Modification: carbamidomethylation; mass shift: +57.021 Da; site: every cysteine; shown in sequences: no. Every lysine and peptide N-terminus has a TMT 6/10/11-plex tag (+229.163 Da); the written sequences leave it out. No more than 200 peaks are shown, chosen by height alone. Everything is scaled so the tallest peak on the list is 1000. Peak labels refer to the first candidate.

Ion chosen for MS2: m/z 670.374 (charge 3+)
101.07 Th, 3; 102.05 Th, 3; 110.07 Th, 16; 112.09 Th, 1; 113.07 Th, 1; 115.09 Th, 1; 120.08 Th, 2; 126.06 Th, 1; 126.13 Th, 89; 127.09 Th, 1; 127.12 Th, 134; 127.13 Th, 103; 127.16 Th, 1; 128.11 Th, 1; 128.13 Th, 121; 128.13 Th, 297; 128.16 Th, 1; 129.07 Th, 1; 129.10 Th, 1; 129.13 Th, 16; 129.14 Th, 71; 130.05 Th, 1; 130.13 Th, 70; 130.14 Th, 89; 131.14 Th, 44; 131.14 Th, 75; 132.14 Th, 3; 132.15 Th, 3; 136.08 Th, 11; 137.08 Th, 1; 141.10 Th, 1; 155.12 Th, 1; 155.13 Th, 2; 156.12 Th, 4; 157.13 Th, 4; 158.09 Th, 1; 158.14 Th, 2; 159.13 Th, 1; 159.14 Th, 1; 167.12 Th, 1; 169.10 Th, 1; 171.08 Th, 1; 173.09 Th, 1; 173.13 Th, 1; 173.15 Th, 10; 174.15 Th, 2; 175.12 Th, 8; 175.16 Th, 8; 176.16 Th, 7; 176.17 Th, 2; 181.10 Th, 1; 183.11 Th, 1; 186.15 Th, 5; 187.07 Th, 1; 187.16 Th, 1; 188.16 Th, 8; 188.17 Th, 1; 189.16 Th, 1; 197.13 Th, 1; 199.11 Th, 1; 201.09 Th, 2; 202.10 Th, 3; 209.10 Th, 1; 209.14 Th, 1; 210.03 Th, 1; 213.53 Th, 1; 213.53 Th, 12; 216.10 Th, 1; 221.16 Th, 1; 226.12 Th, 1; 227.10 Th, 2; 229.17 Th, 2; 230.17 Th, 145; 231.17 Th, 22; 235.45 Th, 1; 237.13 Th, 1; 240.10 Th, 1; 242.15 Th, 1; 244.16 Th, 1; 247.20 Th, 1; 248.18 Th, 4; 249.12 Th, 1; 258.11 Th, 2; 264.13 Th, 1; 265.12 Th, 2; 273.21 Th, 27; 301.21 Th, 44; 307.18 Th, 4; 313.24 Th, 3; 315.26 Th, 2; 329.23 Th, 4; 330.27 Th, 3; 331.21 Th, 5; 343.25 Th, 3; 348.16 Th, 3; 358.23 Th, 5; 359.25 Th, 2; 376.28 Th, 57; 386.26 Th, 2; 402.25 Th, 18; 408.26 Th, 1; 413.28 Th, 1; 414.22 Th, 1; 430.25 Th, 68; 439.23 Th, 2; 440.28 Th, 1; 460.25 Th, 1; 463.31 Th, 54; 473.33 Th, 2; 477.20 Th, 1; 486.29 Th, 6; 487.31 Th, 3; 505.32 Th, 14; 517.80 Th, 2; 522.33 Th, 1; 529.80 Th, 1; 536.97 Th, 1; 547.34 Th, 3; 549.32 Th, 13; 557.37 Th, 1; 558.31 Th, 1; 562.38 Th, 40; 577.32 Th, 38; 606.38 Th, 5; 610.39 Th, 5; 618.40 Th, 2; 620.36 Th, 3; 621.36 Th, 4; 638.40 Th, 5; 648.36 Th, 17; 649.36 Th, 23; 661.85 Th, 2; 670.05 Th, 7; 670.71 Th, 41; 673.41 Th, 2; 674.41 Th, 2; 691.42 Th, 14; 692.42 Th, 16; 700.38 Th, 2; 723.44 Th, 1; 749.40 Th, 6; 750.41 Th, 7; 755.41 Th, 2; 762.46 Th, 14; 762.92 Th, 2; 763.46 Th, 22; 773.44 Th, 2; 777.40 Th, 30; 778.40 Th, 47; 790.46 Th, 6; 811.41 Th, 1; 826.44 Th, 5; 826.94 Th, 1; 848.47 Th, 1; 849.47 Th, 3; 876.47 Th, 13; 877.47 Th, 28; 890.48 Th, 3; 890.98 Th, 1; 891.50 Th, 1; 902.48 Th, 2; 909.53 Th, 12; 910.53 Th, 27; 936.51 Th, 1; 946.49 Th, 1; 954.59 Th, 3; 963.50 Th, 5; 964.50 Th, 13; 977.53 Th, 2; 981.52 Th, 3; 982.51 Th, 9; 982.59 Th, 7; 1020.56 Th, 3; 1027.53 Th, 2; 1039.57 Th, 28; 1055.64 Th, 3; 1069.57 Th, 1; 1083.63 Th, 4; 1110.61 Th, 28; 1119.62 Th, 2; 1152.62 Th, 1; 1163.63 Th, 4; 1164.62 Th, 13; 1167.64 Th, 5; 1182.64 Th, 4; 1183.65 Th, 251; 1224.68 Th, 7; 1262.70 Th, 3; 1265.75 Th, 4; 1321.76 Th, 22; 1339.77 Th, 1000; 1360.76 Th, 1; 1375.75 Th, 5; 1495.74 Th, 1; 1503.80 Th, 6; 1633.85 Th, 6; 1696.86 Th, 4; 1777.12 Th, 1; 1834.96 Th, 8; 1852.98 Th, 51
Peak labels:
  376.28 y1
  505.32 y2
  331.21 y3 2+
  790.46 y4
  460.25 y5 2+
  1119.62 y7
  1360.76 y9
  826.44 y11 2+
  358.23 b1
  486.29 b2
  649.36 b3
  890.48 b5
  977.53 b6
  1633.85 b11
  359.25 y1-NH3
  487.31 y2-H2O
  244.16 y2-H2O 2+
  773.44 y4-NH3
  902.48 y5-NH3
  621.36 a3
  101.07 immonium Q
  102.05 immonium E
  112.09 immonium R-NH3
  136.08 immonium Y
  230.17 tag ion
  126.13 reporter
  127.12 reporter
  127.13 reporter
  128.13 reporter
  128.13 reporter
  129.13 reporter
  129.14 reporter
  130.13 reporter
  130.14 reporter
  131.14 reporter
  131.14 reporter
  132.14 reporter iso1
  132.15 reporter iso1
  137.08 immonium Y iso1
  231.17 tag ion iso1
  826.94 y11 2+ iso1
Top candidate: QQYLQSIEEREK
Assignment confidence: 90%
Not ruled out: none close
Chemical formula: C82[13C]8H147N21[15N]2O28
Theoretical neutral mass: 2008.0995 Da
Intensity explained: 38%
Cleavages seen: 10 of 11
Protein match: Succinate dehydrogenase [ubiquinone] iron-sulfur subunit, mitochondrial (SDHB, P21912)
Protein positions: 168-179
Observed mass: 2008.100 Da

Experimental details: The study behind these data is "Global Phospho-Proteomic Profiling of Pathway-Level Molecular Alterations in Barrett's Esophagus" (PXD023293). Sample: Homo sapiens. Cleavage enzyme: trypsin. The experiment used Q Exactive HF-X as its mass spectrometer. Charge deconvolution was applied to those fragments whose charge was readable.